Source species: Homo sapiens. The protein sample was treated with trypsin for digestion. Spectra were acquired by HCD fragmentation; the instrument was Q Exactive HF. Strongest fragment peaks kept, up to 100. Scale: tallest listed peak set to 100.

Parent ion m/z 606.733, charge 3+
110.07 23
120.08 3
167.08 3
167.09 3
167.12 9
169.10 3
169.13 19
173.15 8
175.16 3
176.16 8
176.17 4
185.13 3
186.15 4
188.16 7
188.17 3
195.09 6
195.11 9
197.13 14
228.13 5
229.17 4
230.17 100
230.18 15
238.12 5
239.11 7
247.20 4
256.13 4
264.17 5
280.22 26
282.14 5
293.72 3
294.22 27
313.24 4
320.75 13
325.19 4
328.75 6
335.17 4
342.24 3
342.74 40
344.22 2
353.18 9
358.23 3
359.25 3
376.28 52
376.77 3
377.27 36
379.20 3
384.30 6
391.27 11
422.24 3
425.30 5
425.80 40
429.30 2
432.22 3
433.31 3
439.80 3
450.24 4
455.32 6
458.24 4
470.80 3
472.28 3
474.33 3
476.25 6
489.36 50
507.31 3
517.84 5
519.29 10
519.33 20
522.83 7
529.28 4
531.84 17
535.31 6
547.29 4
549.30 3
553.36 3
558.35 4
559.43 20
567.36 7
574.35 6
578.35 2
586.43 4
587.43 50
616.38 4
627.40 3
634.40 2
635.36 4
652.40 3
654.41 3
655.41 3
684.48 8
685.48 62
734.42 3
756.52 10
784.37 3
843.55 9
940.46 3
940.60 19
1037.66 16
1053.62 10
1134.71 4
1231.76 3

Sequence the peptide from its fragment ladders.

The neutral mass of the precursor (m/z 606.733, 3+) is 1817.177 Da.

y series, C-terminal end first, starting from the mass of water plus a proton (19.018):
y1 376.28: +357.26 = K(+229.16)
y2 489.36: +113.08 = L/I
y4 685.48: +196.12 = a gap that fits P + V (order open)
y5 756.52: +71.04 = A
y6 843.55: +87.03 = S
y7 940.60: +97.05 = P
y8 1037.66: +97.06 = P
y9 1134.71: +97.05 = P
y10 1231.76: +97.05 = P
Last y ion to whole peptide (MH+): 586.42 = K(+229.16) with the terminal +229.16

b series | from N-terminus | start H+ (1.007):
b1 587.43: +586.42 = K(+229.16) with the terminal +229.16
b2 684.48: +97.05 = P

Putting the steps together: (tmt)-K(tmt)PPPPSA(196.12 Da)LK(tmt). This is not a full sequence. Mass does not tell L from I, so L stands for either.

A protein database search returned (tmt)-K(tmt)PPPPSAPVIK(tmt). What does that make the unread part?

196.12 = PV (calculated 196.121)
Total: 1817.175 Da calculated, 1817.177 Da from the precursor.

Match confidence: 0.99
Fragment ions: 376.28 is y1, 489.36 is y2, 685.48 is y4, 756.52 is y5, 843.55 is y6, 940.60 is y7, 470.80 is y7++, 1037.66 is y8, 519.33 is y8++, 1134.71 is y9, 1231.76 is y10, 616.38 is y10++, 587.43 is b1, 294.22 is b1++, 684.48 is b2, 342.74 is b2++, 391.27 is b3++, 439.80 is b4++, 531.84 is b6++, 567.36 is b7++, 359.25 is y1-NH3, 522.83 is b6-H2O++, 558.35 is b7-H2O++, 559.43 is a1, 167.12 is int. PP-CO, 169.10 is int. AP, 169.13 is int. PV-CO, 195.11 is int. PP, 197.13 is int. PV, 238.12 is int. PSA-H2O, 256.13 is int. PSA, 282.14 is int. PPS, 353.18 is int. PPSA, 379.20 is int. PPPS, 450.24 is int. PPPSA, 476.25 is int. PPPPS, 547.29 is int. PPPPSA, 549.30 is int. PPSAPV, 230.17 is whole tag